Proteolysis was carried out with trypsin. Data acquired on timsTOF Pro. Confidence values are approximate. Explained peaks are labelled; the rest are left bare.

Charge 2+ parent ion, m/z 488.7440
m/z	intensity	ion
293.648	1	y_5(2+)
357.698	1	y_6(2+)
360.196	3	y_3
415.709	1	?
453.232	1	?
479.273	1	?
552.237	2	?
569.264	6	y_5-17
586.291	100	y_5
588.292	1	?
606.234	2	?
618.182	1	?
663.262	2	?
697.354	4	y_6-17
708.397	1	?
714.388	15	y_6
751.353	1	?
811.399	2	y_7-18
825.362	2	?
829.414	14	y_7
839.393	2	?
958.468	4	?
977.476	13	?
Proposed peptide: FDKPENAR
Assignment confidence: 99%
Also possible: none close
Modified residues: none
Formula: C42H65N13O14
Bond coverage: 4 of 7
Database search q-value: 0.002
Observed mass: 975.473 Da
Residues the ladder does not order: P4-E5, N6-R8